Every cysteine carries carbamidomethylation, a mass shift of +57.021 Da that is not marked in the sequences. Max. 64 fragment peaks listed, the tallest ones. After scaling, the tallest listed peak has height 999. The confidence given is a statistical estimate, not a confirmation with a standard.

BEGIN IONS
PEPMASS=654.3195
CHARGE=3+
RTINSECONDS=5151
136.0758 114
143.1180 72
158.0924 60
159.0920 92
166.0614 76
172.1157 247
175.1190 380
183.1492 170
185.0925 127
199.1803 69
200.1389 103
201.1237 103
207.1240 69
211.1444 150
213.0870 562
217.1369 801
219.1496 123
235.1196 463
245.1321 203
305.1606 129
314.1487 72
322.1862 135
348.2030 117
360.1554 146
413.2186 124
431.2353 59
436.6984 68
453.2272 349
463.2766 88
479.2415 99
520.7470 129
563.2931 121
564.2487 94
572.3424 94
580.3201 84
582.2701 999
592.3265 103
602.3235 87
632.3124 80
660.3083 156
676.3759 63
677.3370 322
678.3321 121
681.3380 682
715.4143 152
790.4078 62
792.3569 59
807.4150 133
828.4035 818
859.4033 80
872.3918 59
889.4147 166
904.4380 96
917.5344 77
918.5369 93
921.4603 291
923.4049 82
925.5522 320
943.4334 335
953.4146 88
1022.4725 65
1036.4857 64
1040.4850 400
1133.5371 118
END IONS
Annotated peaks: 158.09 y1-NH3; 175.12 y1; 183.15 int LP-CO; 185.09 int PD-CO; 207.12 int PH-CO; 211.14 int LP; 213.09 int PD; 217.14 a2; 235.12 int PH; 245.13 b2; 305.16 y2-NH3; 322.19 y2; 348.20 int LPH; 360.16 int PDF; 453.23 y3; 479.24 b4; 520.75 y8++; 563.29 int PHLTN; 582.27 y4; 592.33 b5; 677.34 int PHLTNN; 681.34 y5; 807.42 b7; 828.40 y6; 904.44 b8-NH3; 921.46 b8; 943.43 y7; 1022.47 y8-H2O; 1040.49 y8; 1133.54 b10
Call: MLPHLTNNPDFVEMFR, 0.99
Molecular formula: C88H133N23O24S2
Precursor mass error: +1.6 ppm
Explained intensity: 71%
Cleavages seen: 12 of 15
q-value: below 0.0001
From protein: Tyrosine-protein kinase MasK (masK, Q1DB00)
Protein's organism: Myxococcus xanthus
Precursor neutral mass: 1959.937 Da

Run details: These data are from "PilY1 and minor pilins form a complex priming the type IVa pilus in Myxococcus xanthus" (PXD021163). The sample was sourced from Myxococcus xanthus DK 1622. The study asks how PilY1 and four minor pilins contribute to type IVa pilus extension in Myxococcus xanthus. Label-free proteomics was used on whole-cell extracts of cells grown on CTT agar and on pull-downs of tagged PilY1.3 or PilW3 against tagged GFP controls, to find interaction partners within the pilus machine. The sample: strain: DK1622 derivative. Digestion was done with trypsin. Instrument used: Q Exactive.